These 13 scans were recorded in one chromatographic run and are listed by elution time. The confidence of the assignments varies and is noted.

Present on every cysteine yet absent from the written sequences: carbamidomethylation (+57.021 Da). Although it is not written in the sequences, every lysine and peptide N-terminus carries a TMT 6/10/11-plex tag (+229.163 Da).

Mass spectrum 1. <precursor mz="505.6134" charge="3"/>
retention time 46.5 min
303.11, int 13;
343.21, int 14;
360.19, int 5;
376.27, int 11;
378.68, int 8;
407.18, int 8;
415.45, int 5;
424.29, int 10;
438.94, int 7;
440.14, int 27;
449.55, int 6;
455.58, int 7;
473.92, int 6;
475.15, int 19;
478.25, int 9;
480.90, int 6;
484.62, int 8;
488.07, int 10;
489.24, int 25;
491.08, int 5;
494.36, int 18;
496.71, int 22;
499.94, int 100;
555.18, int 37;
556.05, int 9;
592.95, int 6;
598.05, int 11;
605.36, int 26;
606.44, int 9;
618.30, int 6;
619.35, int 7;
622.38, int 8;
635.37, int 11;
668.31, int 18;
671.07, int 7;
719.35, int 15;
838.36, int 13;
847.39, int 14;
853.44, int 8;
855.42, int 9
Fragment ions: y3 +GAR 303.11, y4 +H 440.14, y5 +D 555.18, y6 +L 668.31, y8++ +NQ 455.58, b1 +L 343.21, b3 +YV 605.36, b4 +N 719.35, b5 +Q 847.39, b5++ 424.29, b6++ +L 480.90, b9++ +DHG 635.37, b10++ +A 671.07, a2 478.25, precursor-H2O+++ 499.94, y5 13C 556.05, b3 13C 606.44
Top hit: LYVNQLDHGAR (very strong, 99%)
Theoretical neutral mass: 1513.8204 Da
Share of listed intensity explained: 59%
Protein: Isoform 10 of Dystrobrevin alpha (DTNA, Q9Y4J8-10)
Residues: 64-74

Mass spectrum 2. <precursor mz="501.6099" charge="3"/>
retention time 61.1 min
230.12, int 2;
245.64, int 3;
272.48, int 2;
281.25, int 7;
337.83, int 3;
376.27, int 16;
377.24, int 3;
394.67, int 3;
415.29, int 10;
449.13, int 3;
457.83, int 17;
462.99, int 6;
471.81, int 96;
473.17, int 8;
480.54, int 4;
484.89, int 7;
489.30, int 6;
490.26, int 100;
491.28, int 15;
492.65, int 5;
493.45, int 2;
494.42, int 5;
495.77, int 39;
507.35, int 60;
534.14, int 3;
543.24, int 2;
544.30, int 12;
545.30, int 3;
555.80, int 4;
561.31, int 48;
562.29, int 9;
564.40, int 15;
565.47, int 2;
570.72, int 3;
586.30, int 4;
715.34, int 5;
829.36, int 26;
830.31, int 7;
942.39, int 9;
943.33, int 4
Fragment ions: y7 829.36, y7++ 415.29, y8 +L 942.39, y8++ 471.81, y9++ +A 507.35, b2 +ME 490.26, b3 +A 561.31, b2-NH3 473.17, b3-H2O 543.24, b8++ or b3-NH3 544.30, precursor-H2O+++ 495.77, b2 13C 491.28, b3 13C 562.29, y7 13C 830.31, y8 13C 943.33
Top hit: MEALLEGIQNR (very weak, 25%)

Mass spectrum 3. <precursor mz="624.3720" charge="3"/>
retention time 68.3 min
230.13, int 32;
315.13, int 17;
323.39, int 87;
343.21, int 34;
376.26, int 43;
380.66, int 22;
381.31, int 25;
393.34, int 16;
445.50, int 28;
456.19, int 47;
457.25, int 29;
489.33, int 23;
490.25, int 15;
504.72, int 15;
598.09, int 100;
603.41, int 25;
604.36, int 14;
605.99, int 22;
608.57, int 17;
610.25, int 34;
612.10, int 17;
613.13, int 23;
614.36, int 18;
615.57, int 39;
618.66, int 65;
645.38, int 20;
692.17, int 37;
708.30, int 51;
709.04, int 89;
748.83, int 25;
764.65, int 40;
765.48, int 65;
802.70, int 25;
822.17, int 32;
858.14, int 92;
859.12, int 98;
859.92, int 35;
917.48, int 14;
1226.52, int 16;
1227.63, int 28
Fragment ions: y1 +K 376.26, y2 +L 489.33, y3 +R 645.38, y3++ 323.39, y4++ +D 380.66, y5++ +E 445.50, y10++ 708.30, y11++ +I 764.65, b1 +I 343.21, b2 +I 456.19, b9 1226.52, b10++ +R 692.17, b11++ +L 748.83, a1 315.13, precursor-H2O+++ 618.66
Top hit: IIPATQEEDRLK (very strong, 99%)
Theoretical neutral mass: 1870.0930 Da
Share of listed intensity explained: 38%
Protein: MAGUK p55 subfamily member 3 (MPP3, Q13368)
Residues: 214-225

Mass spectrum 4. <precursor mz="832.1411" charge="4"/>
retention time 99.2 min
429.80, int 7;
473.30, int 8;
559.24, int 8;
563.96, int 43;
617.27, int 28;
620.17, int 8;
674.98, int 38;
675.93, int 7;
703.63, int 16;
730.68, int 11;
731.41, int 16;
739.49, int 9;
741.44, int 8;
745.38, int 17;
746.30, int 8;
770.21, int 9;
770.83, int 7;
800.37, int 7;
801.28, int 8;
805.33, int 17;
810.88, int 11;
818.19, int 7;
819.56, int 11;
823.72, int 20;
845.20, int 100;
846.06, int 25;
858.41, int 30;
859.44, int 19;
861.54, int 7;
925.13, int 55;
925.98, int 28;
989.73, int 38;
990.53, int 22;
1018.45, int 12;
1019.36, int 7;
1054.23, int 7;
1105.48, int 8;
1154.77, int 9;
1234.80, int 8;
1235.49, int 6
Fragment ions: y10++ 703.63, y13++ +PGE 845.20, y13+++ 563.96, y14++ +C 925.13, y14+++ 617.27, y15++ +E 989.73, y16++ +E 1054.23, y18++ +SN 1154.77, y18+++ 770.21, y19++ +C 1234.80, y19+++ 823.72, b3 +NSQ 559.24, b4 +W 745.38, b5 +I 858.41, b6 +C 1018.45, b7 +S 1105.48, b9++ +NE 674.98, b10++ +E 739.49, b11++ +C 819.56, b4 13C 746.30, b5 13C 859.44, b6 13C 1019.36
Top hit: NSQWICSNEECPGECLVTGQSHFK (strong, 90%)
Theoretical neutral mass: 3324.5368 Da
Share of listed intensity explained: 70%
Protein: von Willebrand factor (VWF, P04275)
Residues: 374-397

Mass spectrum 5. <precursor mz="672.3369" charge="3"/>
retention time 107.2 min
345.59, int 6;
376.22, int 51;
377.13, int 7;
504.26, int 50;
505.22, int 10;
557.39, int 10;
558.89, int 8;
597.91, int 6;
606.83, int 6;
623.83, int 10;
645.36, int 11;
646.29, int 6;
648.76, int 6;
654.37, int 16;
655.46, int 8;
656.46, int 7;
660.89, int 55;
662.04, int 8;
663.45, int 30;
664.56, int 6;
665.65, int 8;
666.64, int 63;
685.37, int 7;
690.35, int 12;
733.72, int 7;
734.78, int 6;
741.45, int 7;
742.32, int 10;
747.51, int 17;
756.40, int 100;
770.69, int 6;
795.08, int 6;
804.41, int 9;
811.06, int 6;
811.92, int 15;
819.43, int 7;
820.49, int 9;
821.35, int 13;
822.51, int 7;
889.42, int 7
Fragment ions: y1 +K 376.22, y2 +Q 504.26, y3 +W 690.35, y4 +N 804.41, b5 821.35, b9++ 663.45, b10++ +W 756.40, b11++ +Q 820.49, b9-H2O++ 654.37, b10-H2O++ 747.51, precursor-H2O+++ 666.64, y1 13C 377.13, y2 13C 505.22, b5 13C 822.51
Top hit: SEDLFNEM[Oxidation]NWQK (strong, 90%)
Theoretical neutral mass: 2013.9872 Da
Share of listed intensity explained: 62%
Protein: Inositol 1,4,5-trisphosphate-gated calcium channel ITPR1 (ITPR1, Q14643)
Residues: 2255-2266

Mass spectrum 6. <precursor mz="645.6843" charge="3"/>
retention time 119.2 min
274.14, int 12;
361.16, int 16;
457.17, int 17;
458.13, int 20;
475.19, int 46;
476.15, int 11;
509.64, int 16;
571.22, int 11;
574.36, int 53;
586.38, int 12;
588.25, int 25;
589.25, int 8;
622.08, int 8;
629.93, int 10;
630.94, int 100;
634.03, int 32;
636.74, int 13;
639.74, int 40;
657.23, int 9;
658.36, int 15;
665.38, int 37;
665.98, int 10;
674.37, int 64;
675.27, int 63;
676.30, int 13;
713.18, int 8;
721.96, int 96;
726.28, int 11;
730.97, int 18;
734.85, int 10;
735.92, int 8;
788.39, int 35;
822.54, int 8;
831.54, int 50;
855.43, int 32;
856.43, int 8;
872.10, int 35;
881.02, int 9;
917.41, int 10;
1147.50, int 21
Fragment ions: y2 +VR 274.14, y3 +S 361.16, y4 +N 475.19, y5 +L 588.25, y6 +S 675.27, y7 +I 788.39, y8 +E 917.41, b5 726.28, b6 +E 855.43, b7++ +Y 509.64, b8 +E 1147.50, b8++ 574.36, b9++ +I 630.94, b10++ +S 674.37, b13++ +LNS 831.54, b14++ +V 881.02, y4-NH3 458.13, y5-NH3 571.22, y6-H2O 657.23, y6-NH3 658.36, b10-H2O++ 665.38, b11-H2O++ 721.96, b13-H2O++ 822.54, b14-H2O++ 872.10, b2 or y4-H2O 457.17, b11++ or y13-H2O++ 730.97, precursor-H2O+++ 639.74, y4 13C 476.15, y5 13C 589.25, y6 13C 676.30, b6 13C 856.43
Top hit: LNPATEYEISLNSVR (very strong, 99%)
Theoretical neutral mass: 1934.0312 Da
Share of listed intensity explained: 89%
Protein: Tenascin-R (TNR, Q92752)
Residues: 923-937

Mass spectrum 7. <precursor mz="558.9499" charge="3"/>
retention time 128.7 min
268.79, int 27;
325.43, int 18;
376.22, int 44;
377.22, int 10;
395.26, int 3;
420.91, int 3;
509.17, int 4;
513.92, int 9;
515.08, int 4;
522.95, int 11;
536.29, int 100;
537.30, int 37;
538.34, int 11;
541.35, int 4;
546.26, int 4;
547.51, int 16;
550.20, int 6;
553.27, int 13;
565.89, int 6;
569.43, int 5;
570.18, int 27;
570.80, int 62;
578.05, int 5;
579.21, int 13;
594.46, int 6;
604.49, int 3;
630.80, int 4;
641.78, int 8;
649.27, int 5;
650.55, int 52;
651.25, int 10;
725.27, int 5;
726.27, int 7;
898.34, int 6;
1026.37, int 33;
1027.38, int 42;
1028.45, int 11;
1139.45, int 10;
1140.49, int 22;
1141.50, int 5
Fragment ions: y1 +K 376.22, y2 +C 536.29, y2++ 268.79, y3++ +L 325.43, y8++ 641.78, b2 +YC 553.27, b6 1026.37, b6++ 513.92, b7 +L 1139.45, b7++ 570.18, b8++ +C 650.55, y1 13C 377.22, y2 13C 537.30
Top hit: YCNTEELCK (weak, 60%); else YCNTEECLK (very weak, 15%)
The order of two neighbouring residues is in doubt.

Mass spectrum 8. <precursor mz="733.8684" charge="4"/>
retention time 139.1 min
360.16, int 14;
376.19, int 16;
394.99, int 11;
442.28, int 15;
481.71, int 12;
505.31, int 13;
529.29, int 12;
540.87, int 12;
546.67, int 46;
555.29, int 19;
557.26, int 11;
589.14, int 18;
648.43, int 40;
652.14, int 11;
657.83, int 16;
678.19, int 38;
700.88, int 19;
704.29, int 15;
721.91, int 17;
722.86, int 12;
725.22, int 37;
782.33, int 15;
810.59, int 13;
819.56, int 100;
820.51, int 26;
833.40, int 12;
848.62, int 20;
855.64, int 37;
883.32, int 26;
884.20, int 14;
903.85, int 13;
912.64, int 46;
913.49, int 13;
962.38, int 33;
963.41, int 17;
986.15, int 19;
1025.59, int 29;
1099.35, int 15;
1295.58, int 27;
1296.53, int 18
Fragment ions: y3 +GQR 360.16, y5 +ND 589.14, y7 +FF 883.32, y7++ 442.28, y11 1295.58, y11++ 648.43, y13++ +GK 855.64, y14++ +N 912.64, y15++ +F 986.15, y15+++ 657.83, y16+++ +E 700.88, b3 +TPE 557.26, b4 +F 704.29, b5 +E 833.40, b6 +E 962.38, b6++ 481.71, b7++ +F 555.29, b10++ +NGK 819.56, b14++ 1025.59, b15++ +F 1099.35, b10-H2O++ 810.59, a3 529.29, y7 13C 884.20, b6 13C 963.41, y11 13C 1296.53
Top hit: TPEFEEFNGKPDSLFFNDGQR (very strong, 99%)
Theoretical neutral mass: 2931.4445 Da
Share of listed intensity explained: 66%
Protein: Anoctamin-6 (ANO6, Q4KMQ2)
Residues: 47-67

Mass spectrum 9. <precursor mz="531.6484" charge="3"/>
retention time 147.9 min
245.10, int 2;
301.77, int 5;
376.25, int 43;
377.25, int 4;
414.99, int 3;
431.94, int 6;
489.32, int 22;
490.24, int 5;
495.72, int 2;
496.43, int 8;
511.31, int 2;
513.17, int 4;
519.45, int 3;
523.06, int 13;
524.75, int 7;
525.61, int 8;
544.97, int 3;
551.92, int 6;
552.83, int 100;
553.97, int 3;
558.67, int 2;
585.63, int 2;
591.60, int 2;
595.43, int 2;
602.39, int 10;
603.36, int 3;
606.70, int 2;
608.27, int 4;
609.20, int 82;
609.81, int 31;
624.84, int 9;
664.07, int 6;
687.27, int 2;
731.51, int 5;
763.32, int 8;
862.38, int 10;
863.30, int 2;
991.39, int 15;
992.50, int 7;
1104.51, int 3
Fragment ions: y1 +K 376.25, y2 +I 489.32, y2++ 245.10, y3 +I 602.39, y3++ 301.77, y4 +E 731.51, y7++ +DVV 523.06, b5 763.32, b6 +V 862.38, b7 +E 991.39, b7++ 496.43, b8 +I 1104.51, b8++ 552.83, b9++ +I 609.81, precursor-H2O+++ 525.61, y2 13C 490.24, y3 13C 603.36, b6 13C 863.30, b7 13C 992.50
Top hit: FGDDVVEIIK (very strong, 99%)
Theoretical neutral mass: 1591.9227 Da
Share of listed intensity explained: 66%
Protein: Dedicator of cytokinesis protein 6 (DOCK6, Q96HP0)
Residues: 1794-1803

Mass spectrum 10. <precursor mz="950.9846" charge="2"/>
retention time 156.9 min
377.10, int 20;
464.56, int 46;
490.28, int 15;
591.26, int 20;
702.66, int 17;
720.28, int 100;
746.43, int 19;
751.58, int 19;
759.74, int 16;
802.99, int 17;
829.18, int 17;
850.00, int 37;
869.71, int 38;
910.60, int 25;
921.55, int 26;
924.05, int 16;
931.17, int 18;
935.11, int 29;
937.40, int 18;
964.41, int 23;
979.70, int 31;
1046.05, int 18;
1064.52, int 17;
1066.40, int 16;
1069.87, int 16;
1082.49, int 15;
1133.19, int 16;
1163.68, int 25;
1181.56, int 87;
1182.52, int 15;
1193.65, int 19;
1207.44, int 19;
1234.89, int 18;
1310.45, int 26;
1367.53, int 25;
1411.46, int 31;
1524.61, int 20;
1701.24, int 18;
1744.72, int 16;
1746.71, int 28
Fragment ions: y6 720.28, y8 +ED 964.41, y11 +CSV 1310.45, y12 +T 1411.46, y13 +L 1524.61, b1 +F 377.10, b2 +L 490.28, b3 +T 591.26, b6 +CSV 937.40, b7 +E 1066.40, b8 +D 1181.56, b10 +GE 1367.53, b8 13C 1182.52
Top hit: FLTCSVEDGELVFR (very strong, 99%)
Theoretical neutral mass: 1899.9603 Da
Share of listed intensity explained: 41%
Protein: Phytanoyl-CoA hydroxylase-interacting protein (PHYHIP, Q92561)
Residues: 264-277

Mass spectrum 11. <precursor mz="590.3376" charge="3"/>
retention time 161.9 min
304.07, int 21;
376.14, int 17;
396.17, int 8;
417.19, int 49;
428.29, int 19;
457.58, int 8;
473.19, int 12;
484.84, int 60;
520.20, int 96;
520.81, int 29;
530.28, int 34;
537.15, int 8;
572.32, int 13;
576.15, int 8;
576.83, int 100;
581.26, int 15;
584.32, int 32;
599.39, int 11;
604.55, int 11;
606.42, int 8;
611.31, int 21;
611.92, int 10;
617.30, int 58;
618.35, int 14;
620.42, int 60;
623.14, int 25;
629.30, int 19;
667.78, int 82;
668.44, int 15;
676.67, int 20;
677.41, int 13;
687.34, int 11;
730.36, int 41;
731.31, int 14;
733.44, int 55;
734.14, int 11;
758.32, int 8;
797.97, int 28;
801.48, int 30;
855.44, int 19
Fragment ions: y2 +ER 304.07, y3 +I 417.19, y4 +L 530.28, y5 +S 617.30, y6 +L 730.36, y7 +A 801.48, b5 687.34, b7 +PA 855.44, b7++ 428.29, b8++ +L 484.84, b9++ +A 520.20, b10++ +L 576.83, b11++ +S 620.42, b13++ +LI 733.44, b14++ +E 797.97, b11-H2O++ 611.31, precursor-H2O+++ 584.32, y5 13C 618.35, y6 13C 731.31
Top hit: EEAAGPALALSLIER (very strong, 99%)
Theoretical neutral mass: 1767.9934 Da
Share of listed intensity explained: 68%
Protein: 1-phosphatidylinositol 4,5-bisphosphate phosphodiesterase delta-1 (PLCD1, P51178)
Residues: 243-257

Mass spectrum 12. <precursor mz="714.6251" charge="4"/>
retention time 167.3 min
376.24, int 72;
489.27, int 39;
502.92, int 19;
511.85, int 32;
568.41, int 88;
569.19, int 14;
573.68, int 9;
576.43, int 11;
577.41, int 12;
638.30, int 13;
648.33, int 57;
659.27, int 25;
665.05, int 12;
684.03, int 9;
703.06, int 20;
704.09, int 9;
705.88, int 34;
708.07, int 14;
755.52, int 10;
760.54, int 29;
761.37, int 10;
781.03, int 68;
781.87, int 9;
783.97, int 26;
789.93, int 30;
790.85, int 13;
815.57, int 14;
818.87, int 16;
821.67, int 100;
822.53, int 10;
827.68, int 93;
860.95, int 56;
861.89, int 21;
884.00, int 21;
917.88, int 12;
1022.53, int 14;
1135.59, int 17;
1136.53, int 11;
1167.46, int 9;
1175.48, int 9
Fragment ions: y1 +K 376.24, y2 +L 489.27, y3 +S 576.43, y13++ 781.03, y14++ +C 860.95, y15++ +L 917.88, b7 1022.53, b7++ 511.85, b8 +L 1135.59, b8++ 568.41, b9++ +C 648.33, b8 13C 1136.53
Top hit: ETTFNSLLCPSGGEVSEELSLK (strong, 90%)
Theoretical neutral mass: 2854.4676 Da
Share of listed intensity explained: 44%
Protein: Alpha-2-macroglobulin (A2M, P01023)
Residues: 913-934

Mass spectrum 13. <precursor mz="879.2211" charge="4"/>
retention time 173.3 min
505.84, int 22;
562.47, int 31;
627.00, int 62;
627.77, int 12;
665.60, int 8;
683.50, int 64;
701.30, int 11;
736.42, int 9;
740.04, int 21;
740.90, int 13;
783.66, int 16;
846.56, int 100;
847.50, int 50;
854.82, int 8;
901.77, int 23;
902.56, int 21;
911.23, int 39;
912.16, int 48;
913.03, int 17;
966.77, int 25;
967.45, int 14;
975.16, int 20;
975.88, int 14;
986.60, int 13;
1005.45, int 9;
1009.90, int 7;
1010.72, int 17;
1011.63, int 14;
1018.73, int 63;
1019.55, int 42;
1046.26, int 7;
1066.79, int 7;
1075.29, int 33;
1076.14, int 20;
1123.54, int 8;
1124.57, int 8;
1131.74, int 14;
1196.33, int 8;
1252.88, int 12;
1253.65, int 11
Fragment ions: y14++ 846.56, y15++ +E 911.23, y16++ +Q 975.16, y17++ +S 1018.73, y18++ +I 1075.29, y19++ +L 1131.74, y20++ +E 1196.33, b5 701.30, b9 1123.54, b9++ 562.47, b10++ +E 627.00, b12++ +LI 740.04, b13++ +S 783.66, b15++ +QE 912.16, b11++ or b5-H2O 683.50, b8 or y26+++ 1010.72, y21++ or b10 1252.88
Top hit: GPTSEPLVIELISQEPNPGVHYEYHLPLR (strong, 90%)
Theoretical neutral mass: 3512.8507 Da
Share of listed intensity explained: 60%
Protein: Papilin (PAPLN, O95428)
Residues: 272-300

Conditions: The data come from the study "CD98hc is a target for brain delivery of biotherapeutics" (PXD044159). The origin of the sample is Homo sapiens. The protease here was trypsin. MS2 spectra: CID, acquired on Orbitrap Fusion. Fragment masses are of low resolution, good to about 0.5 m/z.